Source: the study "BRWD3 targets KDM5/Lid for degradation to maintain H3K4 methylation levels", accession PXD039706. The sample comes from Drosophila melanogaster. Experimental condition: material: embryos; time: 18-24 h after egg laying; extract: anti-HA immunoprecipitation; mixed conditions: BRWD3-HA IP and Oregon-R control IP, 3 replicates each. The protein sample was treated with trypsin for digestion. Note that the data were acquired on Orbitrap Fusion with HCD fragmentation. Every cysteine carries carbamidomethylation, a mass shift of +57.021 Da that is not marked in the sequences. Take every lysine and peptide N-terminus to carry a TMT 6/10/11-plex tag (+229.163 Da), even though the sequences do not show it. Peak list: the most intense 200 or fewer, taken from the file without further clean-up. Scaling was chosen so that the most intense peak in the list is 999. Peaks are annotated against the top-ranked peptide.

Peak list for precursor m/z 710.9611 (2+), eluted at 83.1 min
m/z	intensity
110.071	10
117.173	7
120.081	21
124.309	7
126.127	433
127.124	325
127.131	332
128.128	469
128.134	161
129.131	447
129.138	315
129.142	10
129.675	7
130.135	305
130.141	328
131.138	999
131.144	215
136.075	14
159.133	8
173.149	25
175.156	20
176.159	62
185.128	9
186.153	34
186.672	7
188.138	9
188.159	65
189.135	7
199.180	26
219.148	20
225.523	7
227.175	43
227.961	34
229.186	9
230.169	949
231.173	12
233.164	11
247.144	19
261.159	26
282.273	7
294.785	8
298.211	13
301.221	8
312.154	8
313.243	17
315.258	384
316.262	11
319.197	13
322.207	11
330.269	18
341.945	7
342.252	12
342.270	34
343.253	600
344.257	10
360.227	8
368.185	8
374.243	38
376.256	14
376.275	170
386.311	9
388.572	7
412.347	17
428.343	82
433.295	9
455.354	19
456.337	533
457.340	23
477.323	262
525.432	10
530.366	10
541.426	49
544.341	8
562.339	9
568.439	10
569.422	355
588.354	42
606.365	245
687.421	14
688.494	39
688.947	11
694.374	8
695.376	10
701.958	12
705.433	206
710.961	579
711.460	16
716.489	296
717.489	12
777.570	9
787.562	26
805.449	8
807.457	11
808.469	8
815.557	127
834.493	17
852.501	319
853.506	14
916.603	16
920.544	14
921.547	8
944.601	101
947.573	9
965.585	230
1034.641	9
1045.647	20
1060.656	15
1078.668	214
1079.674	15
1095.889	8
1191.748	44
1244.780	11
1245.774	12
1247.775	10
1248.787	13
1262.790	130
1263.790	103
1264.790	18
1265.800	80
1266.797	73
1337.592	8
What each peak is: y1 +K 376.275; y2 +T 477.323; y3 +E 606.365; y4 +V 705.433; y5 +F 852.501; y6 +I 965.585; y7 +I 1078.668; b1 +I 343.253; b2 +I 456.337; b3 +I 569.422; b4 +F 716.489; b5 +V 815.557; b6 +E 944.601; b7 +T 1045.647; y3-H2O 588.354; y4-H2O 687.421; y5-H2O 834.493; y6-H2O 947.573; y7-H2O 1060.656; a1 315.258; a2 428.343; a3 541.426; a4 688.494; a5 787.562; a6 916.603; precursor-H2O^2+ 701.958; precursor^2+ 710.961; int II-CO 199.180; int FV-CO 219.148; int II 227.175; int IF-CO 233.164; int FV 247.144; int IF 261.159; int IFV 360.227; int IIF 374.243; imm(F) 120.081; whole tag 230.169; tag reporter 126.127; tag reporter 127.124; tag reporter 127.131; tag reporter 128.128; tag reporter 128.134; tag reporter 129.131; tag reporter 129.138; tag reporter 129.142; tag reporter 130.135; tag reporter 130.141; tag reporter 131.138; tag reporter 131.144; whole tag isotope 231.173; a1 isotope 316.262; b1 isotope 344.257; b2 isotope 457.340; precursor^2+ isotope 711.460; b4 isotope 717.489; y5 isotope 853.506; y7 isotope 1079.674
Proposed peptides:
1. IIIFVETK - 0.99
Modified residues: only the fixed ones
Monoisotopic mass: 1419.9107 Da
Matched intensity: 90%
Bond coverage: 7 of 7
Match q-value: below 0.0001